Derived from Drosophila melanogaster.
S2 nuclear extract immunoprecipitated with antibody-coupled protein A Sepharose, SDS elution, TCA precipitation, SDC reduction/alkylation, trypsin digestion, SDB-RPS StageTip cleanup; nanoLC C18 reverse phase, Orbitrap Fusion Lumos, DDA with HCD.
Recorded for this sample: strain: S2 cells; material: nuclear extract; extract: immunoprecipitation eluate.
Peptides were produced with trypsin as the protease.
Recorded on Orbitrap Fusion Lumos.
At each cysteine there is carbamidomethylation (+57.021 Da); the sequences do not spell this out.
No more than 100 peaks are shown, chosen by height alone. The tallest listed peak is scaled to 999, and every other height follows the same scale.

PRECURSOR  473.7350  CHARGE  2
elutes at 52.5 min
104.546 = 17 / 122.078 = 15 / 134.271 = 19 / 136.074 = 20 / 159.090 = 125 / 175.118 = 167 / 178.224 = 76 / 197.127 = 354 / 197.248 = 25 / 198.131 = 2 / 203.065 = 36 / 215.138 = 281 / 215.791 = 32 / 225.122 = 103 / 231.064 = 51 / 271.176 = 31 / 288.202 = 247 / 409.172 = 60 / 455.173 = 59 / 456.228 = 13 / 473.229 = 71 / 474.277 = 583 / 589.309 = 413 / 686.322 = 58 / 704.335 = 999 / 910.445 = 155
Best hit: ELDDWLR 0.95
Chemical formula: C42H63N11O14
Error: -0.2 ppm
Source protein: Clathrin light chain (Clc, Q9VWA1)
Organism: Drosophila melanogaster
Neutral mass: 945.455 Da
Stretches of unproven order: E1-L2, D4-W5
Labelled peaks: 159.090 -> imm(W); 175.118 -> y1; 203.065 -> int(DD-CO); 215.138 -> a2; 225.122 -> b2-H2O; 231.064 -> int(DD); 271.176 -> y2-NH3; 288.202 -> y2; 455.173 -> b4-H2O; 589.309 -> y4; 686.322 -> y5-H2O; 704.335 -> y5